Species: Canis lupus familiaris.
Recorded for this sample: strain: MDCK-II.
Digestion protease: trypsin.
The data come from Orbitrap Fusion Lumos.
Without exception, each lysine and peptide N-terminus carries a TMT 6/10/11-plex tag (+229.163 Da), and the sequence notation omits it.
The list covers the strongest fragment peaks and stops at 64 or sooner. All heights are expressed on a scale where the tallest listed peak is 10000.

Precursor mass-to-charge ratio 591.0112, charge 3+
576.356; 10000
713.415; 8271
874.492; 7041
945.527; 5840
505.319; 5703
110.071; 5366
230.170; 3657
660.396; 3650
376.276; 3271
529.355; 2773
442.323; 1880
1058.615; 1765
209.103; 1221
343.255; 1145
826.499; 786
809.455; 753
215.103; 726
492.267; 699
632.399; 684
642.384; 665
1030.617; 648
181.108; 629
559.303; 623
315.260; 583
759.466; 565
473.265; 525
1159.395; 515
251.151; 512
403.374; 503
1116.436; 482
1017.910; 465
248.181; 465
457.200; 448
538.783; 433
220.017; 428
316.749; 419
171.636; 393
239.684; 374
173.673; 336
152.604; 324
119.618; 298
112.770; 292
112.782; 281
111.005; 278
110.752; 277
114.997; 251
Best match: LVSMVDALHAEK (confidence 0.99)
Modifications: only the fixed ones; Chemical formula: C73[13C]8H137N17[15N]2O22S; Intensity explained: 87%; Bond coverage: 11 of 11; Source protein: MYB binding protein 1a (MYBBP1A, A0A8C0RN57); Location: 459-470; Order not fixed by the main ion series: none
Labelled peaks:
ion	m/z
y_1	376.276
y_2	505.319
y_3	576.356
y_4	713.415
y_5	826.499
b_1	343.255
b_2	442.323
b_3	529.355
b_4	660.396
b_5	759.466
b_6	874.492
b_7	945.527
b_8	1058.615
b_4-H2O	642.384
a_1	315.260
a_4	632.399
a_8	1030.617
int(HA-CO)	181.108
int(HA)	209.103
int(VD)	215.103
int(LH)	251.151
immonium H	110.071
tag ion	230.170